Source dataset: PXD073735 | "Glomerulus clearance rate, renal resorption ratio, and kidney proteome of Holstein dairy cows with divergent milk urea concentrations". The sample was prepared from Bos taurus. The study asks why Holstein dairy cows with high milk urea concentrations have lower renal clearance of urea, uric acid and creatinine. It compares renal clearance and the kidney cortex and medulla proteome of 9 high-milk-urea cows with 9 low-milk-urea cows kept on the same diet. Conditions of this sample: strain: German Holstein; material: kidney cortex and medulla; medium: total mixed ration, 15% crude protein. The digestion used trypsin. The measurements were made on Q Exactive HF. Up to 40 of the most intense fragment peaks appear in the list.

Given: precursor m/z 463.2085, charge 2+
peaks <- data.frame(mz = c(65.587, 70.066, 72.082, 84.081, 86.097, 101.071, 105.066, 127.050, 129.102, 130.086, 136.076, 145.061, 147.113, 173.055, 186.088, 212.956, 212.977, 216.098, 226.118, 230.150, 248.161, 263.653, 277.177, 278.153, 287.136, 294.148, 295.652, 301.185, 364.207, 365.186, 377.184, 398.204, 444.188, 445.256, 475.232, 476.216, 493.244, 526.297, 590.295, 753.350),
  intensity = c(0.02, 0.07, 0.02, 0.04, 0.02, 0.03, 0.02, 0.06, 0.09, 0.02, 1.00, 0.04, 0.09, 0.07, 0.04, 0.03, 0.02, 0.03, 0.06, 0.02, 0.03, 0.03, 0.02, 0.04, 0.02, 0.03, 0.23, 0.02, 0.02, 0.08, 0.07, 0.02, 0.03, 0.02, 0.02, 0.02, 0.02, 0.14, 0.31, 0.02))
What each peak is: y1 at 147.11, y2 at 294.15, y3 at 365.19, y4 at 493.24, y5 at 590.30, y5 2+ at 295.65, y6 2+ at 377.18, b2 at 173.06, y1-H2O at 129.10, y1-NH3 at 130.09, y2-CH4SO at 230.15, y3-CH4SO at 301.19, y4-H2O at 475.23, y4-NH3 at 476.22, y5-CH4SO at 526.30, y5-CH4SO 2+ at 263.65, y5-NH3 2+ at 287.14, a2 at 145.06, internal PQ at 226.12, internal PQAM(+15.99) at 444.19, imm P at 70.07, imm K-NH3 at 84.08, imm Q at 101.07, imm Y at 136.08
Candidate sequences:
- GDYPQAM(+15.99)K, 99%
Modified residues: oxidation on M7; Formula: C39H60N10O14S; Error: +1.4 ppm; Intensity explained: 86%; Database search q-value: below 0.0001; Order not shown by the fragments: G1-D2